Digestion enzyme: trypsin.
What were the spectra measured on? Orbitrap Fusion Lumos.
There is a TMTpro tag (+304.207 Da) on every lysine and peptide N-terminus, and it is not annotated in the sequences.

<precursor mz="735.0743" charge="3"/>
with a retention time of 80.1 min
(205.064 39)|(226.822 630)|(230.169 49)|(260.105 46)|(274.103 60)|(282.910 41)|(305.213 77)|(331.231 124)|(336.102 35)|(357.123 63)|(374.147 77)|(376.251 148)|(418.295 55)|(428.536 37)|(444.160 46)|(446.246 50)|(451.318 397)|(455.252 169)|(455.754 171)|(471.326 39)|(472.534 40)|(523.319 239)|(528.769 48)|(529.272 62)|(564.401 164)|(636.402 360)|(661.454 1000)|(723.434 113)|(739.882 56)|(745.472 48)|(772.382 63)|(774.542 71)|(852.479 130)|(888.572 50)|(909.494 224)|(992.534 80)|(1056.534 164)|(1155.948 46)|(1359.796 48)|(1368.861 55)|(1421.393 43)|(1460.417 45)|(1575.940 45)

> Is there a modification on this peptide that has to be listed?
Yes, it carries oxidation on M7.

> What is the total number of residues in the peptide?
The peptide has 14 residues.

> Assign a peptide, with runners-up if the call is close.
AFISEGM[+15.9949]MQNLPLK (confident)

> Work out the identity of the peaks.
y1 = 451.318, y2 = 564.401, y3 = 661.454, y3++ = 331.231, y4 = 774.542, y5 = 888.572, b1 = 376.251, b2 = 523.319, b3 = 636.402, b4 = 723.434, b5 = 852.479, b6 = 909.494, b7 = 1056.534, b7-CH4SO = 992.534, int GM[+15.9949] = 205.064, int MQ = 260.105, int SEG = 274.103, int GM[+15.9949]M = 336.102, int MQN = 374.147, tag ion = 305.213

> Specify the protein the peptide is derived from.
Histidine--tRNA ligase (hisS, P60913), residues 91 to 104.

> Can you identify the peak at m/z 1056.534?
The peak at m/z 1056.534 comes from b7, that is, the first 7 residues (AFISEGM), charge 1+.